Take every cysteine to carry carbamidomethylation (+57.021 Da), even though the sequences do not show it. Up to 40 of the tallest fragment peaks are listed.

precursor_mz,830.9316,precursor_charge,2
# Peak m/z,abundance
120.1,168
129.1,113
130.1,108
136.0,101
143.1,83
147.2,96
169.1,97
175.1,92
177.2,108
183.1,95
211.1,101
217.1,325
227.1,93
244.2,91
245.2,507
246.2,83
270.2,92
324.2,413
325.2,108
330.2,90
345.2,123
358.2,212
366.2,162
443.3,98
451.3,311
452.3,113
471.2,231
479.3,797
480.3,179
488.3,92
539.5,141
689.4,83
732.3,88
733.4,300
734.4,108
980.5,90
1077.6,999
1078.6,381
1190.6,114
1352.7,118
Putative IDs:
1. (+42.01)-ALPFLPGNTFTDPTK, probability 0.99
Elemental formula: C78H117N17O23 | Theoretical neutral mass: 1659.8508 Da | Share of listed intensity explained: 40% | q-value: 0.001 | Taxon: Exaiptasia diaphana
Interpreted peaks: y_10 1077.6 | b_3 324.2 | y_10 13C 1078.6 | b_4 471.2 | immonium F 120.1 | y_10++ 539.5 | y_3 345.2 | y_11 1190.6 | y_1-H2O 129.1 | a_4 443.3 | y_1 147.2 | b_2 227.1 | y_9 980.5

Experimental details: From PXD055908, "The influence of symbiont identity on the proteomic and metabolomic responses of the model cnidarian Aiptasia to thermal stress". In terms of species, the sample is from Exaiptasia diaphana. Digested with trypsin. Note that the data were acquired on Orbitrap Fusion Lumos with HCD fragmentation. Fragment m/z values are accurate only to about 0.5.